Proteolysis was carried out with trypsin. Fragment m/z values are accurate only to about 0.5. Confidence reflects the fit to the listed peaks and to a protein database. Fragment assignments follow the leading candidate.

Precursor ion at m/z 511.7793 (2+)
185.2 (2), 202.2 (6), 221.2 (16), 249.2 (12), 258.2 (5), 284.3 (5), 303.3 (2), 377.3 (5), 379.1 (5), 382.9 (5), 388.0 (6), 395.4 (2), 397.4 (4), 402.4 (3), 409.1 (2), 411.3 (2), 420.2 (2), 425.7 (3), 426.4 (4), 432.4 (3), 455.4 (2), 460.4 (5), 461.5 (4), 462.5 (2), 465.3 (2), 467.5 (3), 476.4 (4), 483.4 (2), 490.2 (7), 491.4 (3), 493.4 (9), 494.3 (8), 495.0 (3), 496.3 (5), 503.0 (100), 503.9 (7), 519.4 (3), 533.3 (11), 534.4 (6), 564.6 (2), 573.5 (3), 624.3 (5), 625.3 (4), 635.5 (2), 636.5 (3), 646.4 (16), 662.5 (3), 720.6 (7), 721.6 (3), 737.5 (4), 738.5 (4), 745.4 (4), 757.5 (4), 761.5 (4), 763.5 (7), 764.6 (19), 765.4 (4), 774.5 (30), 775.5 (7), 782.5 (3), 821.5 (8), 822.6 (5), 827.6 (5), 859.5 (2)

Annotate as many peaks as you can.
221.2,a2
249.2,b2
377.3,b3
476.4,y4
503.0,prec-H2O^2
533.3,y5
646.4,y6
662.5,b6
745.4,b7-H2O
763.5,b7
774.5,y7
775.5,y7 13C
859.5,b8-NH3

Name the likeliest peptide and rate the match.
{"TFQLGDTIK": "99%"}

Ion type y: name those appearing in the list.
y4, y5, y6 and y7.